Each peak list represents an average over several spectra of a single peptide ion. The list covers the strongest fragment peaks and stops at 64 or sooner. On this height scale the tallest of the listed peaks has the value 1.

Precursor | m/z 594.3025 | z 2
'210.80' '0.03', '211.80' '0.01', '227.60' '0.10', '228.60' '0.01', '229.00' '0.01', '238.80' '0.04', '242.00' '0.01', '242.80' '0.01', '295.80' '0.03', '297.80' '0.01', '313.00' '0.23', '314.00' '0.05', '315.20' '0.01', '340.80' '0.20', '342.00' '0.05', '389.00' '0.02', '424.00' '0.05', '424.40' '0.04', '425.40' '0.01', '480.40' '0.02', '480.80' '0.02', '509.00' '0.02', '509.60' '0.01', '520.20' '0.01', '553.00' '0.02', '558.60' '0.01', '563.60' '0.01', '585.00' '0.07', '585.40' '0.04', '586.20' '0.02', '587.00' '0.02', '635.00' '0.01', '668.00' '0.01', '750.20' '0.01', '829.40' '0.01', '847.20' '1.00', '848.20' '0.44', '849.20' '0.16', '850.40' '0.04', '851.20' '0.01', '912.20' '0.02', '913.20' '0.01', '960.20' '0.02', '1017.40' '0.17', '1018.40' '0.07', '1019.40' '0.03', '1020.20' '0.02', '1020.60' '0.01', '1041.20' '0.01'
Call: AVGLPDDMIEK (99%)
Modified residues: none
Formula: C51H86N12O18S
Calculated monoisotopic mass: 1186.5904 Da
Matched intensity: 68%
Protein: Fatty acid binding protein 1-B.1 (fabp1b.1, Q4VBT1)
Position in protein: 21-31
Organism: Danio rerio
Assigned peaks: 847.20 (y7) | 848.20 (y7 13C) | 313.00 (a4) | 340.80 (b4) | 1017.40 (y9) | 1018.40 (y9 13C) | 424.00 (y7++) | 509.00 (y9++) | 960.20 (y8) | 480.80 (y8++)

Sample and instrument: The sample analysed here came from Danio rerio. Fragmentation was done with CID. Fragments were measured at unit resolution, so match them within 0.5 m/z.